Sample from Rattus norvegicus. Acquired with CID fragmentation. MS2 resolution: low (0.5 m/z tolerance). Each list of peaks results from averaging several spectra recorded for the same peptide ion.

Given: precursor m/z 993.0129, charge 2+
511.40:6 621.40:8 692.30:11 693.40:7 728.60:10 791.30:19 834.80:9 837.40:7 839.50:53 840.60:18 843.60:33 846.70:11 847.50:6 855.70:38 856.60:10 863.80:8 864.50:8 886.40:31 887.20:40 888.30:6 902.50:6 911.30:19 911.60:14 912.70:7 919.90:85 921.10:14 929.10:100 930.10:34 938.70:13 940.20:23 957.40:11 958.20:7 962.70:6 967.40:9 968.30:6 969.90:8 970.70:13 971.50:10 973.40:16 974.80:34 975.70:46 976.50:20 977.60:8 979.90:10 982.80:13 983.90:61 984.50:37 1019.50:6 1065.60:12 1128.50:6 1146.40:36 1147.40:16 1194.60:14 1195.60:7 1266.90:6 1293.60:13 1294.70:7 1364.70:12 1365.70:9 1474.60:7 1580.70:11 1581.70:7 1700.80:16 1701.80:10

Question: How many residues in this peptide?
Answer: It contains 17 residues.

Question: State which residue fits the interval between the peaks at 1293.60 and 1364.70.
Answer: The step is 71.10; alanine (A) has residue mass 71.04 and matches it.

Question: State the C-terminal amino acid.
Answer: That is lysine (K).

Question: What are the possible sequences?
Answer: KRPEVTKPEEVASEEEK
Confidence: high

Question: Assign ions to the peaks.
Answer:
- y5, 621.40
- y6, 692.30
- y7, 791.30
- y10, 1146.40
- y13, 1474.60
- y15, 1700.80
- y16++, 929.10
- b4, 511.40
- b7, 839.50
- b9, 1065.60
- b10, 1194.60
- b11, 1293.60
- b12, 1364.70
- b14, 1580.70
- b15++, 855.70
- y8-H2O, 902.50
- y10-H2O, 1128.50
- b16++ or y16-H2O++, 919.90
- prec-H2O++, 983.90
- b7 isotope, 840.60
- y10 isotope, 1147.40
- b10 isotope, 1195.60
- b11 isotope, 1294.70
- b12 isotope, 1365.70
- b14 isotope, 1581.70
- y15 isotope, 1701.80

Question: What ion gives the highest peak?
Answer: At m/z 929.10: y16++, corresponding to the last 16 residues (RPEVTKPEEVASEEEK), charge 2+.

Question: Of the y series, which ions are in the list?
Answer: y5, y6, y7, y10, y13, y15 and y16.

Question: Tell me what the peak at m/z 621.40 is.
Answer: The ion at m/z 621.40 is y5, corresponding to the last 5 residues (SEEEK), charge 1+.